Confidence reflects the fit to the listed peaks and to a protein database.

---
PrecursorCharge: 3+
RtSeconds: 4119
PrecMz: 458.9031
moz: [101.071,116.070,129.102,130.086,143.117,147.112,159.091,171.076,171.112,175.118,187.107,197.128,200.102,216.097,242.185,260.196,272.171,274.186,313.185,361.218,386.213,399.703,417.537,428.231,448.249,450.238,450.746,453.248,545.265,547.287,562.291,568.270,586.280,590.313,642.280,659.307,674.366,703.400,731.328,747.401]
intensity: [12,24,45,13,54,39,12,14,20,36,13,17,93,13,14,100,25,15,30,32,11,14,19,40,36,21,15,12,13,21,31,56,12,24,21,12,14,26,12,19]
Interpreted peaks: 175.118 is y1, 216.097 is a2, 274.186 is y2, 361.218 is y3, 448.249 is y4, 453.248 is b4-H2O, 545.265 is y5-NH3, 562.291 is y5, 568.270 is b5-H2O, 586.280 is b5, 659.307 is y6-NH3
Match: (+57.02)-EGKVDLNNSSVR, 55% / EGK(+57.02)VDLNNSSVR, 15%
The peaks do not settle the modification site.

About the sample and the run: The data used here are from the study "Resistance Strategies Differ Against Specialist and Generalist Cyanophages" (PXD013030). Recorded for this sample: organism: Synechococcus; treatment: cyanophage infection. Enzyme: trypsin. Instrument = Q Exactive; fragmentation = HCD.